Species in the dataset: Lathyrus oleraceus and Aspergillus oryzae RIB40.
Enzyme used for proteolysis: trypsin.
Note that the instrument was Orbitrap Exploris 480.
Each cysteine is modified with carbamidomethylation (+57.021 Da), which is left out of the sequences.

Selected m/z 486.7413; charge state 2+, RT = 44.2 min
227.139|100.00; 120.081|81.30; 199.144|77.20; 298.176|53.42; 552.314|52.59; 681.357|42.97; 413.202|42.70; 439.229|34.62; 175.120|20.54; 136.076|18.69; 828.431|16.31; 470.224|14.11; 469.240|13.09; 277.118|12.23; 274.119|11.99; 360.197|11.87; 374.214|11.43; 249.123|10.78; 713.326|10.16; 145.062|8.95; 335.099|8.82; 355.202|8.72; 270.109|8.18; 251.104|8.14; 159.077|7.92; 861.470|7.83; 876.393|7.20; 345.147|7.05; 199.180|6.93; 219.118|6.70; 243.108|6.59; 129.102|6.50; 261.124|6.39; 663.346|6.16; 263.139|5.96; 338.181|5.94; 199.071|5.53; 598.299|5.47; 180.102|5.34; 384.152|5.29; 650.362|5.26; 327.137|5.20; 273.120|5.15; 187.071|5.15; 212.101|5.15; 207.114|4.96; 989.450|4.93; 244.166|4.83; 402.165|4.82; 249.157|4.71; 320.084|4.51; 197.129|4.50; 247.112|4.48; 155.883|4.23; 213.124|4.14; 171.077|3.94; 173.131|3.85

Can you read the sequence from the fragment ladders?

With m/z 486.7413 and charge 2+, the precursor has a neutral mass of 971.468 Da.

The y ladder begins at 19.018 (water plus a proton) and is read from the C-terminus:
y1 175.120: +156.102 = R
y2 338.181: +163.061 = Y
y3 439.229: +101.048 = T
y4 552.314: +113.085 = L/I
y5 681.357: +129.043 = E
y6 828.431: +147.074 = F
Last y ion to MH+: 144.04 = perhaps G + S (order unknown)

Putting the steps together: [gap 144.04]FELTYR. This is not a full sequence. Any L could be I.

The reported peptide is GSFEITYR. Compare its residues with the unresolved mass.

GS weighs 144.053, for the gap of 144.04.
The peptide's calculated mass is 971.471 Da.

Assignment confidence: 0.99
Fragment ions: 175.120 [y1] | 338.181 [y2] | 439.229 [y3] | 552.314 [y4] | 681.357 [y5] | 828.431 [y6] | 145.062 [b2] | 663.346 [y5-18] | 274.119 [b3-18] | 120.081 [imm. F] | 136.076 [imm. Y]